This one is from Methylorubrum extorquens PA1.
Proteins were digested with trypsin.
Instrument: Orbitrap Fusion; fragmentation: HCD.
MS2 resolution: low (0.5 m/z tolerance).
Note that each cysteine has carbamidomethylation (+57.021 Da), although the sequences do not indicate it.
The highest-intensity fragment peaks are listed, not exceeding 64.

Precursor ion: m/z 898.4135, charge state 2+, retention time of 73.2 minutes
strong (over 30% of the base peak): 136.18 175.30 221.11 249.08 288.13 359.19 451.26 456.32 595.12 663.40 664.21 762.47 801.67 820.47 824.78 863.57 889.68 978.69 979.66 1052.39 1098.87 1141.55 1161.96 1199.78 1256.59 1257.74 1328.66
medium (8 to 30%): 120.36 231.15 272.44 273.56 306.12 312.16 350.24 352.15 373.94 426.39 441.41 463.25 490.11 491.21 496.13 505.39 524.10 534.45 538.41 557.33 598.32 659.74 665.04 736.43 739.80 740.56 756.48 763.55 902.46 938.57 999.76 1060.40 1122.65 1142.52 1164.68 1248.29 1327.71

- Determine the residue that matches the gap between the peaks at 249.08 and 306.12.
  With a residue mass of 57.02, glycine (G) matches the gap of 57.04.

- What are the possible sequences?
  FTGYADYDTVPDLYR
Posterior probability: 99%
Other contenders: none in contention

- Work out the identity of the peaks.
  Y immonium at 136.18, y1 at 175.30, a2 at 221.11, b2-18 at 231.15, b2 at 249.08, b3-18 at 288.13, b3 at 306.12, y3 at 451.26, y8^2 at 490.11, y5 at 663.40, y6 at 762.47, y14^2 at 824.78, y7 at 863.57, p-18^2 at 889.68, y8 at 978.69, y8 isotope at 979.66, y9 at 1141.55, y9 isotope at 1142.52, y10 at 1256.59, y10 isotope at 1257.74, y11 at 1327.71

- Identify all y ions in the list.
  y1, y3, y5, y6, y7, y8, y9, y10, y11 and y14.